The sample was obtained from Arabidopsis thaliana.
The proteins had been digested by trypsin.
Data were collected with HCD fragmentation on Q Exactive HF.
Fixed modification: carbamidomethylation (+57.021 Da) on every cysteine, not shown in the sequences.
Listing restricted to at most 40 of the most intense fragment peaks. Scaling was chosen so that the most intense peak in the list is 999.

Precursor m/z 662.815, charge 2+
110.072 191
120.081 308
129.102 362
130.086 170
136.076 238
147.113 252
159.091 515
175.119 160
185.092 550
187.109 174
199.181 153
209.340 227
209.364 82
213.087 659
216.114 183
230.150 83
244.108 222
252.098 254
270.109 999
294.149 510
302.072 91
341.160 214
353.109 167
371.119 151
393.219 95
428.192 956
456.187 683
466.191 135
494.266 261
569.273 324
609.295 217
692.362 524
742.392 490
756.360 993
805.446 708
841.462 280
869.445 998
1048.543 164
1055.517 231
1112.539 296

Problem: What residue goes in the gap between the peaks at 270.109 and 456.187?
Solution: With a residue mass of 186.079, tryptophan (W) matches the gap of 186.078.

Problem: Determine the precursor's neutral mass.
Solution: Neutral mass = 2 × (m/z − 1.00728) = 1323.615 Da.

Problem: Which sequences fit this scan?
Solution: DPGWIFDTVM[Oxidation]K - almost certain

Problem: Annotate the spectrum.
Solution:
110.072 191 ?
120.081 308 F immonium
129.102 362 y1-H2O
130.086 170 y1-NH3
136.076 238 ?
147.113 252 y1
159.091 515 W immonium
175.119 160 ?
185.092 550 a2
187.109 174 ?
199.181 153 ?
209.340 227 ?
209.364 82 ?
213.087 659 b2
216.114 183 internal GW-CO
230.150 83 y2-CH4SO
244.108 222 internal GW
252.098 254 b3-H2O
270.109 999 b3
294.149 510 y2
302.072 91 ?
341.160 214 internal PGW
353.109 167 ?
371.119 151 ?
393.219 95 y3
428.192 956 a4
456.187 683 b4
466.191 135 ?
494.266 261 y4
569.273 324 b5
609.295 217 y5
692.362 524 y6-CH4SO
742.392 490 ?
756.360 993 y6
805.446 708 y7-CH4SO
841.462 280 ?
869.445 998 y7
1048.543 164 y9-CH4SO
1055.517 231 y8
1112.539 296 y9